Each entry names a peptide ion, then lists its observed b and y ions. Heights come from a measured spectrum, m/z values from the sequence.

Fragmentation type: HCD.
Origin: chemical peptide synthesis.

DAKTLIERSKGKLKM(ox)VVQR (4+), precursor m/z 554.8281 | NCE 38
175.119 71 y1
187.071 20 b2
303.178 14 y2
315.166 5 b3
386.216 4 b7++
388.726 19 y6++
402.246 32 y3
416.214 11 b4
443.261 2 b12+++
445.268 5 y7++
482.629 3 y12+++
501.314 55 y4
523.654 5 b14+++
529.298 3 b5
537.826 4 y9++
563.338 18 y14+++
572.666 3 b15+++
601.033 25 y15+++
634.715 100 y16+++
645.390 3 y11++
648.350 33 y5
677.414 24 y17+++
723.440 3 y12++
776.445 12 y6
844.504 8 y14++
901.046 5 y15++

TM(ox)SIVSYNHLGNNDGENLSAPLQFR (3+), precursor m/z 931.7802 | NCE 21
249.090 56 b2
322.187 6 y2
336.122 19 b3
449.206 25 b4
548.275 19 b5
660.383 81 y5
731.420 38 y6
781.849 12 b14++
818.452 100 y7
874.881 19 b16++
931.536 19 y8
988.444 38 b18++
998.485 12 y18++
1031.960 12 b19++
1045.579 19 y9
1067.479 12 b20++
1080.017 6 y19++
1123.533 38 y20++
1173.067 38 y21++
1231.643 6 y11
1273.125 31 y23++

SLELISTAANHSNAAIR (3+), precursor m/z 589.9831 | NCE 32
175.119 17 y1
201.123 64 b2
288.203 2 y2
330.166 51 b3
359.240 4 y3
384.709 6 y7++
430.277 3 y4
441.731 7 y8++
443.250 17 b4
477.249 11 y9++
512.768 22 y10++
544.320 7 y5
556.334 1 b5
563.292 24 y11++
606.808 100 y12++
631.352 25 y6
663.350 56 y13++
719.892 31 y14++
768.411 18 y7
784.413 33 y15++
882.454 17 y8
953.491 17 y9
1024.528 12 y10
1125.576 6 y11
1212.608 13 y12
1325.692 1 y13

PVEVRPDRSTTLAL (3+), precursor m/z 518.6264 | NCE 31
132.102 44 y1
197.128 13 b2
203.139 26 y2
291.174 2 b5++
326.171 3 b3
397.214 1 b7++
475.264 27 b8++
518.780 13 b9++
565.320 2 y10++
569.304 1 b10++
614.854 23 y11++
619.828 29 b11++
676.370 81 b12++
679.375 90 y12++
711.889 100 b13++
728.910 78 y13++
761.452 3 y7
793.420 1 b7
973.531 2 y9

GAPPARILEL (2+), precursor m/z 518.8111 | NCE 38
129.066 3 b2
132.102 6 y1
406.255 10 y7++
453.264 4 b9++
454.782 17 y8++
643.414 2 y5
663.394 2 b7
714.451 9 y6
776.478 1 b8
811.504 100 y7
905.520 2 b9
908.556 12 y8

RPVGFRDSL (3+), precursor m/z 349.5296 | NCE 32
132.102 26 y1
254.161 100 b2
353.230 15 b3
357.214 11 b6++
410.251 23 b4
414.727 62 b7++
458.243 9 b8++
490.262 17 y4
557.319 6 b5
637.330 18 y5
694.352 41 y6

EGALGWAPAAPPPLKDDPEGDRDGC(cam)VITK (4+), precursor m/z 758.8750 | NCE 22
187.071 3 b2
258.108 16 b3
371.193 7 b4
428.214 4 b5
614.293 7 b6
673.822 13 y12++
685.330 12 b7
703.681 18 y19+++
727.360 3 y20+++
783.390 100 y22+++
807.069 60 y23+++
843.928 1 b17++
869.095 21 y24+++
888.103 43 y25+++
924.457 1 b10
925.797 9 y26+++
1006.491 1 y18++
1055.018 9 y19++
1174.581 1 y22++

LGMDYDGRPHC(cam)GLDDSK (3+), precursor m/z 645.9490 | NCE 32
147.113 22 y1
171.113 27 b2
234.145 83 y2
302.153 3 b3
349.172 21 y3
417.180 11 b4
464.199 11 y4
514.727 3 y9++
577.283 4 y5
592.777 2 y10++
621.288 61 y11++
634.304 13 y6
651.771 2 b11++
678.802 33 y12++
680.282 5 b12++
695.271 3 b6
760.333 66 y13++
794.335 18 y7
817.847 72 y14++
851.851 10 b15++
883.367 29 y15++
895.367 4 b16++
908.393 4 b8
911.878 100 y16++
931.394 2 y8
1028.447 14 y9
1142.505 2 b10
1241.569 4 y11

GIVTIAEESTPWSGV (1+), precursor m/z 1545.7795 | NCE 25
371.229 15 b4
545.272 100 y5
555.350 14 b6
646.320 45 y6
684.393 21 b7
813.435 65 b8
900.467 17 b9
1001.515 28 b10

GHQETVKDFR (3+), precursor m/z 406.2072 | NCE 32
175.119 20 y1
195.088 55 b2
277.122 3 b5++
283.158 12 y4++
322.187 100 y2
323.146 18 b3
332.692 4 y5++
383.216 7 y6++
437.214 78 y3
447.738 2 y7++
452.189 19 b4
511.767 6 y8++
553.237 16 b5
565.309 70 y4
652.305 4 b6
664.378 12 y5
765.425 13 y6
894.468 3 y7

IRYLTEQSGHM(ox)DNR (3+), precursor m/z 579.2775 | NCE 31
175.119 9 y1
270.192 6 b2
289.162 100 y2
344.645 17 y5++
373.156 9 y6++
388.719 3 b6++
404.189 11 y3
416.672 9 y7++
452.748 3 b7++
546.340 11 b4
551.224 20 y4
593.304 17 b10++
647.388 14 b5
666.822 3 b11++
688.283 9 y5
724.335 31 b12++
733.820 3 y12++
745.305 9 y6
776.430 31 b6
832.337 11 y7
904.489 11 b7
991.521 6 b8
1048.542 17 b9